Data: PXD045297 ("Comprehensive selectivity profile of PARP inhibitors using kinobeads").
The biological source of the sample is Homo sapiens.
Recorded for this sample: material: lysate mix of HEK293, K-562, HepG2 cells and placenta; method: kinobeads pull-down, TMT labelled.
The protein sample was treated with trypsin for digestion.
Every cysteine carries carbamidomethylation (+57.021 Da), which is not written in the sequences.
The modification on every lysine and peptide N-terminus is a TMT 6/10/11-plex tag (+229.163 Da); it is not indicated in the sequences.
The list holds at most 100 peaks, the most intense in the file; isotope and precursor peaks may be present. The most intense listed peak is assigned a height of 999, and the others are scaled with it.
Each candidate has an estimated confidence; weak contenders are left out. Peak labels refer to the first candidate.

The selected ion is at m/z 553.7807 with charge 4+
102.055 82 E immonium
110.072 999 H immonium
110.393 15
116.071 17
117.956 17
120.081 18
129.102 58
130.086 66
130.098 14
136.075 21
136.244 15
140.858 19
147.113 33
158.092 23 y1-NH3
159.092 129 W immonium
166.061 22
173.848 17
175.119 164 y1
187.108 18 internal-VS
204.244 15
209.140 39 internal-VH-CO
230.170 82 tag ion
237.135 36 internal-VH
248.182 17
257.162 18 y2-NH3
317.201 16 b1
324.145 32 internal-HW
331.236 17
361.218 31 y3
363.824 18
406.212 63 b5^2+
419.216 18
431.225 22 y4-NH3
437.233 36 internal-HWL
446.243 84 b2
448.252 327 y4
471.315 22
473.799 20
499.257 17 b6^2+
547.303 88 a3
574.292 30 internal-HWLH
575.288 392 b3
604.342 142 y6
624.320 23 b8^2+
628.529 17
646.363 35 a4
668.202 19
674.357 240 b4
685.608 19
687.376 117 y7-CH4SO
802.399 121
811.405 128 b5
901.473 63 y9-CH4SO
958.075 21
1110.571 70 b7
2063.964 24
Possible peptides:
1) SEEVHWLHVDM[+15.9949]GVSSVR	99%
PTMs: oxidation on M11 | Molecular formula: C93[13C]4H151N26[15N]O30S | Monoisotopic mass: 2211.0945 Da | Precursor error: -0.4 ppm | Intensity explained: 84% | Backbone bonds with an ion: 12 of 16 | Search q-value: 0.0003 | From protein: Focal adhesion kinase 1 (PTK2, Q05397) | Residues: 92-108 | Species: Homo sapiens | Neutral mass: 2211.094 Da | Residues the ladder does not order: V9-M11, G12-V13, S15-V16